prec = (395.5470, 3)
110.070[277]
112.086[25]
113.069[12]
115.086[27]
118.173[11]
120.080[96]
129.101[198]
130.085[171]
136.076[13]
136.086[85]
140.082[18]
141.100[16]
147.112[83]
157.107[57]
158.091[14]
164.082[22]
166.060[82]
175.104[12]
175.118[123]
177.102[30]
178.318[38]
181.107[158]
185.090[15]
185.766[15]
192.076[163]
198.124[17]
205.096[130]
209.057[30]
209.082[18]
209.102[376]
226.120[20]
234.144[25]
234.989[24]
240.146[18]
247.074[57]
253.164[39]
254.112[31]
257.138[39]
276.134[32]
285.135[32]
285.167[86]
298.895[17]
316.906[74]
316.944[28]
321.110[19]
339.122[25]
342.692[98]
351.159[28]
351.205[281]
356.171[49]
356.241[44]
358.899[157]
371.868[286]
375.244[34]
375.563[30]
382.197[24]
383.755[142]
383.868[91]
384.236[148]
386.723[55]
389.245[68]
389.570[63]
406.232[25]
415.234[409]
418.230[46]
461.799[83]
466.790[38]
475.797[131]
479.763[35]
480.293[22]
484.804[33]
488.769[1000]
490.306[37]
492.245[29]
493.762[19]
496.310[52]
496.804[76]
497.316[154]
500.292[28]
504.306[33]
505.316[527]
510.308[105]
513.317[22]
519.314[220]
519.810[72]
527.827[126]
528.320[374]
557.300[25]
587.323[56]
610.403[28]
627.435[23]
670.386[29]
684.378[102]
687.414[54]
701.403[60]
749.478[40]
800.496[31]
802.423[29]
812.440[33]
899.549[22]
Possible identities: {"AHFGAPSSVRR": 0.99}
Mods: none
Chemical formula: C51H81N19O14
Order not fixed by the main ion series: P6-R10
Marked peaks:
ion	m/z
immonium H	110.070
immonium R-NH3	112.086
immonium F	120.080
y1-H2O	157.107
y1-NH3	158.091
y1	175.118
a2	181.107
b2	209.102
int. GAP	226.120
int. FGA	276.134
y6-NH3^2+	342.692
y6^2+	351.205
b3	356.171
y10^3+	371.868
y7^2+	386.723
y8-H2O^2+	406.232
y8^2+	415.234
y9-H2O^2+	479.763
y9^2+	488.769
y4-NH3	500.292
y10^2+	557.300
y5-NH3	587.323
y6-NH3	684.378
y6	701.403
y8-NH3	812.440
Looks chimeric with: RQVLIRPSSK (3+, m/z 395.25): y1 147.112, y2 234.144, b2 285.167, b3 384.236, y4 418.230, b4 497.316, b5 610.403, y6 687.414, y7 800.496

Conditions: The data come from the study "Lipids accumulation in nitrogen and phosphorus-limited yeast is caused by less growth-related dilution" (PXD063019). Species listed for the study: Yarrowia lipolytica and Rhodotorula toruloides. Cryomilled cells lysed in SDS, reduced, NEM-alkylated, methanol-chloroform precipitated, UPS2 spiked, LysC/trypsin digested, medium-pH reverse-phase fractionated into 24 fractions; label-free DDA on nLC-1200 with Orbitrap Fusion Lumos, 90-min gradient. Sample conditions: strain: IFO0880; material: cells; method: label-free data-dependent acquisition, Orbitrap Fusion Lumos. Digestion of the proteins employed trypsin. Peptide fragmentation: HCD.